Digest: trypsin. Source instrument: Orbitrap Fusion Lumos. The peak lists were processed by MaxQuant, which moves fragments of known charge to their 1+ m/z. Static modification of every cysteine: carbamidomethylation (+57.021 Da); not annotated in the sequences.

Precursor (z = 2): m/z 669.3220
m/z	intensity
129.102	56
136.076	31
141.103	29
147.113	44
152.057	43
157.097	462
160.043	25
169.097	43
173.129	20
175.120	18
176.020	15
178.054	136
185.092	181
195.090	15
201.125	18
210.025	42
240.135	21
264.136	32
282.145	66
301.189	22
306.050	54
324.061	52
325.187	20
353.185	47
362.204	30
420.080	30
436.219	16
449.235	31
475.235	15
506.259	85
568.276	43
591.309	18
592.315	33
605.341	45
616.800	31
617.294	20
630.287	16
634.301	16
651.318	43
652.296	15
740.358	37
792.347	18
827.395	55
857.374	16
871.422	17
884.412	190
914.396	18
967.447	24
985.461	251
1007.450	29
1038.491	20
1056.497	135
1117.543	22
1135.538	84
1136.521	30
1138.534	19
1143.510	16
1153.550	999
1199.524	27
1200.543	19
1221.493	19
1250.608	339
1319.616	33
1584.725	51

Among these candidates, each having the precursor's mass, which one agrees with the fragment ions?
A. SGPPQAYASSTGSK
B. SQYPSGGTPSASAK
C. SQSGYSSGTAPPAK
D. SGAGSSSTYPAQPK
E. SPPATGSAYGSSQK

Answer: E

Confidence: 99%
Peak labels: y12 = 1153.55, a2 = 157.10, y13 = 1250.61, y10 = 985.46, y9 = 884.41, b2 = 185.09, y11 = 1056.50, y5 = 506.26, y12-H2O = 1135.54, b3 = 282.15, y1-H2O = 129.10, y8 = 827.40, b4 = 353.19, y1 = 147.11, PA internal = 169.10, y12-H2O^2 = 568.28, y7 = 740.36, b3-H2O = 264.14, Imm-Y = 136.08, y13-H2O^2 = 616.80, y4 = 449.24, y3 = 362.20, y12-NH3 = 1136.52, PA-CO internal = 141.10, y10-H2O = 967.45, a4 = 325.19, y11-H2O = 1038.49, y13-NH3^2 = 617.29, b5-H2O = 436.22, y6-NH3 = 652.30